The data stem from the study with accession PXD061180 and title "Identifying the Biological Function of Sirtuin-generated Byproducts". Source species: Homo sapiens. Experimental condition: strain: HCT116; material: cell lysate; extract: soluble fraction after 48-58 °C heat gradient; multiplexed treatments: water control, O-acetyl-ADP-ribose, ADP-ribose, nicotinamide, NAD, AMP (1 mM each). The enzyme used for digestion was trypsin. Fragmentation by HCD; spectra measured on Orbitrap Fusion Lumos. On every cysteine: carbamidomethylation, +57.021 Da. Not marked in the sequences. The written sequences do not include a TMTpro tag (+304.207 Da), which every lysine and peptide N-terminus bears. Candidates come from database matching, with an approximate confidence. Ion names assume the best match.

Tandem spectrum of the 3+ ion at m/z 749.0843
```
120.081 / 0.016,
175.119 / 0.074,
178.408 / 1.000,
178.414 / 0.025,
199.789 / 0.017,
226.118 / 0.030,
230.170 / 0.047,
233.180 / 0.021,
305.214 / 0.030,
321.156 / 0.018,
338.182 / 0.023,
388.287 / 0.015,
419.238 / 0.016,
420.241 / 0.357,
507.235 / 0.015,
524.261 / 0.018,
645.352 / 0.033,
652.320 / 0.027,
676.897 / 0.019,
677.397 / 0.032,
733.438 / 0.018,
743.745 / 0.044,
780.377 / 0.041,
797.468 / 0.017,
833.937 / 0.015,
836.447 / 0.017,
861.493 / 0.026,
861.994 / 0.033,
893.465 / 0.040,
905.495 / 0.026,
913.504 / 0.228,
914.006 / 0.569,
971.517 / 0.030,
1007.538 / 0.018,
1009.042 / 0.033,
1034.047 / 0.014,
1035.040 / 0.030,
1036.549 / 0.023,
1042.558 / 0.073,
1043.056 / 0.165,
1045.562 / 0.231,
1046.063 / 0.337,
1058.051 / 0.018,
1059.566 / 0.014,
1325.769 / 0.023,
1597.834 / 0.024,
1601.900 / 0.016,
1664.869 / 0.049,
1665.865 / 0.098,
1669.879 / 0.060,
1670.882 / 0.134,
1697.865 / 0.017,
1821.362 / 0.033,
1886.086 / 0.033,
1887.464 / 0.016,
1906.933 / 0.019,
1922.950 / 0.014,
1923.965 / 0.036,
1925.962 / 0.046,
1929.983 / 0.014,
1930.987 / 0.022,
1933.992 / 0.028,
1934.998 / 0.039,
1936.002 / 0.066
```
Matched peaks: {"y1 +R": 175.119, "y2 +Y": 338.182, "y3 +W": 524.261, "y4 +Q": 652.320, "y5 +Q": 780.377, "y6 +L": 893.465, "y7 +K": 1325.769, "y11(2+)": 913.504, "b1 +D": 420.241, "b3 +PQ": 645.352, "b6(2+) +FQK": 676.897, "b7(2+) +L": 733.438, "b8(2+) +Q": 797.468, "b9(2+) +Q": 861.493, "y2-NH3": 321.156, "y3-NH3": 507.235, "imm(F)": 120.081, "tag ion": 305.214, "b9(2+) M+1": 861.994}
Interpretation: DPQFQKLQQWYR - 0.99
PTMs: only the fixed ones
Molecular formula: C92[13C]14H159N23[15N]4O26
Monoisotopic mass: 2244.2301 Da
Mass error: +0.4 ppm
Backbone bonds with an ion: 9 of 11
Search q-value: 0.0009
Source protein: Glucose-6-phosphate isomerase (GPI, P06744)
Residues: 7-18
Species: Homo sapiens